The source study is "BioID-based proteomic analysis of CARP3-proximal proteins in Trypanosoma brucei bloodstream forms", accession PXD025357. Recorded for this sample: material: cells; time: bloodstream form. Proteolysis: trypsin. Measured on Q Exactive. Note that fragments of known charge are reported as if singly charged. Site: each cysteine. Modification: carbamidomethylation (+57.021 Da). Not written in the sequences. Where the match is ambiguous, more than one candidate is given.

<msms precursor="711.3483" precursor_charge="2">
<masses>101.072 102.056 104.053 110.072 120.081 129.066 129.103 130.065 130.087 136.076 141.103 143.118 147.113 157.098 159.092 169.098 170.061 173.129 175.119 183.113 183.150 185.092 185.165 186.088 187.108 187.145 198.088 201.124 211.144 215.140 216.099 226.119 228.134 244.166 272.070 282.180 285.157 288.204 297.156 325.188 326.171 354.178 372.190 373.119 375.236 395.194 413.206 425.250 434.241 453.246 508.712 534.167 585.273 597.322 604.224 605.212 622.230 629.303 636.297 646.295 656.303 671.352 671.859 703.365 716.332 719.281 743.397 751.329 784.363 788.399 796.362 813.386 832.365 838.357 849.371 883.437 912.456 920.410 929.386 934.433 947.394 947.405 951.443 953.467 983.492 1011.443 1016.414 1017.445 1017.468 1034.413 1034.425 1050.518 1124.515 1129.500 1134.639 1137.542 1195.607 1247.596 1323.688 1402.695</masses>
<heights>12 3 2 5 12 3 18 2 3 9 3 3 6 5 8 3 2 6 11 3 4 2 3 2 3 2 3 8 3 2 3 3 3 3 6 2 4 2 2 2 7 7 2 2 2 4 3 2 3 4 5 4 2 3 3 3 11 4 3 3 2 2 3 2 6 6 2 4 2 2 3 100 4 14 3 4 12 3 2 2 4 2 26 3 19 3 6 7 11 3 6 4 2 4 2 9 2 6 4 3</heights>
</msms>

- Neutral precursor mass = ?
  The calculation (m/z − 1.00728) × 2 returns 1420.682 Da.

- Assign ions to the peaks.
  y1: 147.11
y3: 434.24
y5: 636.30
y6: 751.33
y7: 838.36
y8: 951.44
y9: 1050.52
y10: 1137.54
b2: 157.10
b3: 285.16
b4: 372.19
y1-NH3: 130.09
y11-H2O: 1247.60
b4-H2O: 354.18
b5-H2O: 453.25
a2: 129.10
immonium Q: 101.07
immonium W: 159.09

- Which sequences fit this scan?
  GVQSVLSDSDWTK
How sure: 99%

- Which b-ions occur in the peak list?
  b2, b3 and b4.

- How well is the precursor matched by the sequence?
  Error -1.0 ppm vs. calculated m/z 711.3490.

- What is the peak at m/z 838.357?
  Identity of m/z 838.357: y7 - the last 7 residues (SDSDWTK), charge 1+.